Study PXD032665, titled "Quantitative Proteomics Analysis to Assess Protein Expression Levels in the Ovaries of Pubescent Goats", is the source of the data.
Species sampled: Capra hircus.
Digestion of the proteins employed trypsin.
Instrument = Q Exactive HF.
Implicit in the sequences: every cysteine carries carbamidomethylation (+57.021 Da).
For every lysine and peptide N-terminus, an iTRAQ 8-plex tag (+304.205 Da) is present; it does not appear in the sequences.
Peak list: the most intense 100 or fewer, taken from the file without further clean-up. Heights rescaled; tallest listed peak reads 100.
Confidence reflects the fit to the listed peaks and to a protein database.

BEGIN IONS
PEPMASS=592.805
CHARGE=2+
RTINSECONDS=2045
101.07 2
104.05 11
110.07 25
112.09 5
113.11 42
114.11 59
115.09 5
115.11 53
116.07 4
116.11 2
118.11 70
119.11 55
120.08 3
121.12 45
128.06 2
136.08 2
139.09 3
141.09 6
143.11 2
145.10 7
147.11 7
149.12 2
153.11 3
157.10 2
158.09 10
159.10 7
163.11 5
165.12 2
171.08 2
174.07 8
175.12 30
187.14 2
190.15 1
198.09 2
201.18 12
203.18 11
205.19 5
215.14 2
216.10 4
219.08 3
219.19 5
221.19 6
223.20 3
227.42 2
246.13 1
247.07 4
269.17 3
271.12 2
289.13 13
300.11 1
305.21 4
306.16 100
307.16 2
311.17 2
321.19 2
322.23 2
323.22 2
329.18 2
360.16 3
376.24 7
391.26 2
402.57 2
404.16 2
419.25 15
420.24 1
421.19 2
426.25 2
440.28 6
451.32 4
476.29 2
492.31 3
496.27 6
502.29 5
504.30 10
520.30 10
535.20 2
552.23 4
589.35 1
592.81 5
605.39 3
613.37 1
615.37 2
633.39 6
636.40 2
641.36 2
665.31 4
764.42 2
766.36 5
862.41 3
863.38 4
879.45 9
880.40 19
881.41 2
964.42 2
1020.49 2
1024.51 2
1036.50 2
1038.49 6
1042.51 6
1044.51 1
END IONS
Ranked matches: {"NTLMDMR": 0.99}
PTMs: only the fixed ones
Chemical formula: C41[13C]7H85N14[15N]O15S2
Bond coverage: 6 of 6
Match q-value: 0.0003
From protein: Pre-mRNA-processing factor 6 (PRPF6, A0A8C2NRB5)
Residues: 248-254
Measured neutral mass: 1183.595 Da
Matched peaks:
104.05 M immonium
112.09 R-17 immonium
113.11 tag reporter
114.11 tag reporter
115.11 tag reporter
116.11 tag reporter
118.11 tag reporter
119.11 tag reporter
121.12 tag reporter
158.09 y1-17
175.12 y1
187.14 internal-TL-28
215.14 internal-TL
219.08 internal-MD-28
247.07 internal-MD
289.13 y2-17
306.16 y2
307.16 y2 isotope
360.16 internal-LMD
391.26 a1
404.16 y3-17
419.25 b1
421.19 y3
492.31 a2
502.29 b2-18
520.30 b2
535.20 y4-17
552.23 y4
592.81 parent^2
605.39 a3
615.37 b3-18
633.39 b3
665.31 y5
764.42 b4
766.36 y6
879.45 b5